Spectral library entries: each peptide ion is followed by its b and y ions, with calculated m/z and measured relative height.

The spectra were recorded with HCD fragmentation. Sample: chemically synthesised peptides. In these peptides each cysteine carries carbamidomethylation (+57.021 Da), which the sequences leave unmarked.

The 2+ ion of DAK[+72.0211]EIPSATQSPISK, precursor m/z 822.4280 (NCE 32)
1257.668|82 <y12>
1128.626|95 <y11>
1015.542|999 <y10>
918.489|34 <y9>
884.436|2 <b8>
831.457|26 <y8>
760.420|66 <y7>
729.396|9 <y13 2+>
726.367|3 <b6>
659.372|15 <y6>
629.314|70 <b5>
531.314|107 <y5>
516.230|442 <b4>
508.275|22 <y10 2+>
493.245|2 <b9 2+>
444.282|198 <y4>
387.187|597 <b3>
347.229|2 <y3>
234.145|34 <y2>
187.071|21 <b2>
147.113|28 <y1>

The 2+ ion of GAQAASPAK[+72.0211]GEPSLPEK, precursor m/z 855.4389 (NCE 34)
1453.753|94 <y14>
1382.716|204 <y13>
1311.679|531 <y12>
1224.647|931 <y11>
1127.594|163 <y10>
1056.557|219 <y9>
856.441|367 <y8>
799.420|76 <y7>
670.377|864 <y6>
656.343|42 <y12 2+>
612.827|138 <y11 2+>
573.324|49 <y5>
486.292|83 <y4>
486.231|130 <b6>
399.199|184 <b5>
373.208|999 <y3>
328.162|307 <b4>
276.155|55 <y2>
257.124|548 <b3>
147.113|121 <y1>
129.066|153 <b2>

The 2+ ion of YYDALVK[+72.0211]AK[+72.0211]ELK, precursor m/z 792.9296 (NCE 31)
1438.746|15 <b11>
1421.789|109 <y11>
1258.725|548 <y10>
1143.698|147 <y9>
1072.661|341 <y8>
996.504|51 <b8>
959.577|935 <y7>
925.467|46 <b7>
860.509|999 <y6>
725.350|67 <b6>
663.335|23 <b10 2+>
660.393|466 <y5>
626.282|288 <b5>
589.356|340 <y4>
513.198|392 <b4>
480.292|71 <y7 2+>
442.161|994 <b3>
389.239|108 <y3>
327.134|318 <b2>
260.197|166 <y2>
147.113|371 <y1>

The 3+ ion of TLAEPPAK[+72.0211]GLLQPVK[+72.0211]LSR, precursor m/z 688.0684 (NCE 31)
1550.927|6 <y13>
1382.837|10 <y11>
1291.726|20 <b12>
1182.720|50 <y10>
1163.667|12 <b11>
1050.583|159 <b10>
1012.615|168 <y8>
937.499|177 <b9>
899.531|325 <y7>
880.477|87 <b8>
844.485|19 <b15 2+>
824.493|330 <y14 2+>
775.967|8 <y13 2+>
771.472|999 <y6>
680.361|27 <b7>
674.420|18 <y5>
646.366|6 <b12 2+>
575.351|106 <y4>
512.271|38 <b5>
506.811|5 <y8 2+>
469.253|36 <b9 2+>
440.742|58 <b8 2+>
415.219|123 <b4>
386.240|311 <y6 2+>
375.235|100 <y3>
337.713|5 <y5 2+>
288.179|31 <y4 2+>
286.176|206 <b3>
262.151|119 <y2>
215.139|409 <b2>
175.119|166 <y1>

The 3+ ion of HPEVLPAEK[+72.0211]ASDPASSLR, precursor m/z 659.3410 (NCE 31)
1346.659|9 <b12>
1303.649|16 <y12>
1232.612|5 <y11>
1144.600|19 <b10>
1103.569|37 <y10>
1073.563|62 <b9>
903.453|330 <y9>
873.446|393 <b8>
871.452|14 <y16 2+>
844.910|10 <b16 2+>
832.416|397 <y8>
757.396|66 <y14 2+>
745.384|200 <y7>
744.404|150 <b7>
700.854|6 <y13 2+>
673.367|44 <b6>
652.328|5 <y12 2+>
630.357|999 <y6>
616.810|3 <y11 2+>
576.314|342 <b5>
572.803|27 <b10 2+>
552.288|25 <y10 2+>
537.285|125 <b9 2+>
533.304|50 <y5>
463.230|74 <b4>
462.267|59 <y4>
452.230|13 <y9 2+>
375.235|22 <y3>
373.196|42 <y7 2+>
364.162|12 <b3>
337.187|22 <b6 2+>
315.682|164 <y6 2+>
288.203|8 <y2>
235.119|176 <b2>
175.119|184 <y1>

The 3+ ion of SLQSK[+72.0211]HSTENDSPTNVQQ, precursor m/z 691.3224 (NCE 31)
1698.757|16 <b15>
1386.613|240 <b12>
1299.581|61 <b11>
1184.554|60 <b10>
1070.511|115 <b9>
963.445|9 <b17 2+>
941.469|45 <b8>
899.416|124 <b16 2+>
849.882|16 <b15 2+>
840.421|30 <b7>
792.860|22 <b14 2+>
773.379|13 <y7>
753.389|30 <b6>
742.337|14 <b13 2+>
728.819|20 <y13 2+>
693.810|33 <b12 2+>
686.347|46 <y6>
650.294|67 <b11 2+>
616.330|39 <b5>
592.781|29 <b10 2+>
589.294|18 <y5>
535.759|16 <b9 2+>
416.214|64 <b4>
374.203|53 <y3>
329.182|117 <b3>
275.135|215 <y2>
201.123|156 <b2>
147.076|999 <y1>

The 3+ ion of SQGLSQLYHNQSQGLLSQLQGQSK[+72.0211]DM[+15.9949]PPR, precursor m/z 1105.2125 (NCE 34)
1559.748|280 <y13>
1231.574|375 <y10>
1103.515|364 <y9>
516.260|547 <y4>
386.203|333 <b4>
369.224|999 <y3>
273.119|510 <b3>
216.098|914 <b2>
175.119|875 <y1>

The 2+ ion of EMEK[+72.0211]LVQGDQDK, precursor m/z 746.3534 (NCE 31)
1231.616|134 <y10>
1102.574|158 <y9>
902.458|844 <y8>
802.401|148 <b6>
789.374|974 <y7>
690.305|640 <y6>
590.249|397 <b4>
562.247|999 <y5>
551.791|50 <y9 2+>
451.733|15 <y8 2+>
395.190|43 <y7 2+>
390.198|91 <y3>
390.133|91 <b3>
262.140|274 <y2>
261.090|260 <b2>
147.113|396 <y1>

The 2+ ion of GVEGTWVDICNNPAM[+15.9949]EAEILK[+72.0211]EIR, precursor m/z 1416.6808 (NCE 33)
1601.820|274 <y13>
1487.777|675 <y12>
1172.652|475 <y9>
1043.609|586 <y8>
844.384|192 <b8>
843.530|551 <y6>
730.446|999 <y5>
617.362|668 <y4>
417.246|408 <y3>
288.203|694 <y2>
175.119|581 <y1>

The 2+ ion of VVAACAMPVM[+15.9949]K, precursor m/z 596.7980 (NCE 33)
692.347|243 <y6>
621.310|221 <y5>
490.269|999 <y4>
393.217|47 <y3>
341.218|58 <b4>
294.148|242 <y2>
270.181|337 <b3>
199.144|760 <b2>
147.113|92 <y1>

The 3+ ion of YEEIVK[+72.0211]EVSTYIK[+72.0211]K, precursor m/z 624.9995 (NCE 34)
1239.683|31 <y9>
1062.535|35 <b8>
1039.567|230 <y8>
963.467|179 <b7>
910.524|293 <y7>
834.424|156 <b6>
811.456|999 <y6>
726.421|24 <y11 2+>
724.424|368 <y5>
634.308|290 <b5>
625.811|46 <b10 2+>
623.376|405 <y4>
620.345|32 <y9 2+>
575.287|21 <b9 2+>
535.240|406 <b4>
460.313|431 <y3>
422.156|694 <b3>
417.716|64 <b6 2+>
347.229|978 <y2>
312.192|18 <y4 2+>
293.113|539 <b2>
147.113|141 <y1>

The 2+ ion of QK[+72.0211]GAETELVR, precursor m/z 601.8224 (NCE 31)
1074.579|32 <y9>
929.457|4 <b8>
874.463|999 <y8>
817.441|152 <y7>
816.373|6 <b7>
746.404|257 <y6>
617.362|303 <y5>
537.793|30 <y9 2+>
516.314|128 <y4>
457.241|6 <b4>
409.224|14 <y7 2+>
387.271|112 <y3>
386.203|62 <b3>
329.182|169 <b2>
309.184|7 <y5 2+>
274.187|105 <y2>
175.119|575 <y1>